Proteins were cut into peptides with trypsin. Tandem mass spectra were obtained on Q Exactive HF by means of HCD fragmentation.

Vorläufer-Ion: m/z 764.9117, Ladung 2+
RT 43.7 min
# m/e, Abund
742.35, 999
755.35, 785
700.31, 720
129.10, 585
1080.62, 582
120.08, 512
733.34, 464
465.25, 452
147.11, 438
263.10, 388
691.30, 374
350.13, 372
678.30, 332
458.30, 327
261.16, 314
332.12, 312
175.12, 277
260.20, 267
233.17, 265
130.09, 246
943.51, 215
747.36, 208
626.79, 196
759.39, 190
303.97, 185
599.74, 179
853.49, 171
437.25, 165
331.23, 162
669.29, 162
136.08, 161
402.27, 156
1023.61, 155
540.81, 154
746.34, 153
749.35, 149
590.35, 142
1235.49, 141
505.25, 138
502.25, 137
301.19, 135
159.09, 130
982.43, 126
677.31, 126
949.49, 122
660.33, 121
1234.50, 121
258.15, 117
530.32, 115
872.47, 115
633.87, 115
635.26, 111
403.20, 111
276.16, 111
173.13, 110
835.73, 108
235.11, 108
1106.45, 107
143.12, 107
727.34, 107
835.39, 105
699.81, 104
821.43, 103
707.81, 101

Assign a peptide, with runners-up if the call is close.
FDSVGGLSNHIAALK [firm, 99%]

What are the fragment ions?
129.10 -> y(1)-H2O | 1080.62 -> y(11) | 120.08 -> immonium F | 147.11 -> y(1) | 263.10 -> b(2) | 350.13 -> b(3) | 332.12 -> b(3)-H2O | 260.20 -> y(2) | 130.09 -> y(1)-NH3 | 853.49 -> y(8) | 331.23 -> y(3) | 402.27 -> y(4) | 1023.61 -> y(10) | 540.81 -> y(11)^2+ | 590.35 -> y(12)^2+ | 258.15 -> GLS internal | 633.87 -> y(13)^2+ | 235.11 -> a(2)

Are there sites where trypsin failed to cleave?
No, none.

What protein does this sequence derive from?
ATPase family AAA domain-containing protein 2 (ATAD2, Q6PL18), residues 425 to 439.

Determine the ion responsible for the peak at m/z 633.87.
m/z 633.87 = y(13)^2+; the last 13 residues (SVGGLSNHIAALK), charge 2+.